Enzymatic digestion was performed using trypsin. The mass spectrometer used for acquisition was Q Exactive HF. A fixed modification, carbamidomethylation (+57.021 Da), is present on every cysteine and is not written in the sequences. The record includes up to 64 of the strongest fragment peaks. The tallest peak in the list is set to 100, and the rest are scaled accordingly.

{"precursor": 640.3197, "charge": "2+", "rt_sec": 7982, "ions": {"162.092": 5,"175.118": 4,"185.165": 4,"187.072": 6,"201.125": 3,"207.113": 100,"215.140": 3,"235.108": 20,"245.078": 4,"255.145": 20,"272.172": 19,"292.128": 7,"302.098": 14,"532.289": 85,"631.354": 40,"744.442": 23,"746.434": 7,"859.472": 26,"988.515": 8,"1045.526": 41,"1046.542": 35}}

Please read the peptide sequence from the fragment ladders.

A neutral mass of 1278.625 Da follows from the precursor at m/z 640.3197 with charge 2+.

Reading from the C-terminal end, the y series starts at water plus a proton (19.018):
y1 175.118: +156.100 = R
y2 272.172: +97.054 = P
y4 532.289: +260.117 = a mass that would fit L/I + M(+15.99), or P + Y
y5 631.354: +99.065 = V
y6 744.442: +113.088 = L/I
y7 859.472: +115.030 = D
y8 988.515: +129.043 = E
y9 1045.526: +57.011 = G
Whole peptide (MH+) minus the last y ion: 234.11 = a mass that would fit A + Y, or F + S, or H + P

We read the b series from the N-terminus, starting from a proton (1.007):
b2 235.108: +234.101 = a mass that would fit A + Y, or F + S, or H + P
b3 292.128: +57.020 = G

So far the sequence reads (234.101 Da)GEDLV(260.117 Da)PR, with masses in place of the unread parts. L is written for L/I.

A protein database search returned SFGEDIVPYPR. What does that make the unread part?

234.101: SF, 234.100 by calculation
260.117: PY, 260.116 by calculation
The peptide's calculated mass is 1278.624 Da.

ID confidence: 0.99
Ions assigned: 175.118 is y1; 187.072 is internal GE; 207.113 is a2; 235.108 is b2; 245.078 is internal ED; 255.145 is y2-NH3; 272.172 is y2; 292.128 is b3; 302.098 is internal GED; 532.289 is y4; 631.354 is y5; 744.442 is y6; 859.472 is y7; 988.515 is y8; 1045.526 is y9